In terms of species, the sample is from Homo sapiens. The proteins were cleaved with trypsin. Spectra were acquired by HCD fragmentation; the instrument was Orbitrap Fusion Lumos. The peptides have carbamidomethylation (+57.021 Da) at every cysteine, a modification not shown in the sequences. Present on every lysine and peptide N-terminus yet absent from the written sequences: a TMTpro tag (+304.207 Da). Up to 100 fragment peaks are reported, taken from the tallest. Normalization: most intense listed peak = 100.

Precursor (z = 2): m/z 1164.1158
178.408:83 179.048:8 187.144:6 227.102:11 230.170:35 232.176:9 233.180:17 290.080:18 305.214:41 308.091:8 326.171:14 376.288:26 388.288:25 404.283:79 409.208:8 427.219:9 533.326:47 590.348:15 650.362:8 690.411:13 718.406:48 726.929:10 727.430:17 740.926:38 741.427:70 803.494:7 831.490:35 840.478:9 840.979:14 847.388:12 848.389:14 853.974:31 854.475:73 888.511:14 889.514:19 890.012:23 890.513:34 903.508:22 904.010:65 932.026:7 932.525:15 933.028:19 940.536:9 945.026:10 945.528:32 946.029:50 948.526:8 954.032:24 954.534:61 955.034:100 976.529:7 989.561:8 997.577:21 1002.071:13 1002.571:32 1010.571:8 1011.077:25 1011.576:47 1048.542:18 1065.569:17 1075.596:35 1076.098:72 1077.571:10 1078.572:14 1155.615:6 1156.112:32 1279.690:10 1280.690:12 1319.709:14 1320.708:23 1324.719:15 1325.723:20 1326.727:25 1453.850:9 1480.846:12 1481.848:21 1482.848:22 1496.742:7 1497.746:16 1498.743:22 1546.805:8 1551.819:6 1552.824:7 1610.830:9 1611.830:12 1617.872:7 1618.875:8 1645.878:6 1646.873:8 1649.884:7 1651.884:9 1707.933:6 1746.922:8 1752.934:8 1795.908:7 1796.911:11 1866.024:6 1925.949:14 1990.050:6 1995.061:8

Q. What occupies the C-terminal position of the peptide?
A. C = cysteine.

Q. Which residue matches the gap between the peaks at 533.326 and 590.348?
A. The gap equals 57.022 and corresponds to glycine (G), which has a residue mass of 57.021.

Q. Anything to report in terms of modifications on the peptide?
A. No, there is none to report.

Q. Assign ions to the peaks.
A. 179.048 [y1], 308.091 [y2], 847.388 [y7], 1279.690 [y8], 1496.742 [y10], 404.283 [b1], 533.326 [b2], 590.348 [b3], 718.406 [b4], 831.490 [b5], 888.511 [b6], 1048.542 [b7], 1480.846 [b8], 740.926 [b8 2+], 853.974 [b10 2+], 903.508 [b11 2+], 954.032 [b12 2+], 1010.571 [b13 2+], 290.080 [y2-H2O], 945.026 [b12-H2O 2+], 376.288 [a1], 690.411 [a4], 803.494 [a5], 326.171 [int. PEV], 427.219 [int. PEVT], 650.362 [int. GCK], 305.214 [cleaved tag], 1280.690 [y8 13C], 1481.848 [b8 13C], 1482.848 [b8 13C2]

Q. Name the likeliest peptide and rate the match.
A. VEGQLGCKPEVTIEC
ID confidence: confident

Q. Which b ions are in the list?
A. b1, b2, b3, b4, b5, b6, b7, b8, b10, b11, b12 and b13.

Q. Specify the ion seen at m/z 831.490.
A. The ion observed at m/z 831.490 is b5. It represents the first 5 residues (VEGQL), charge 1+.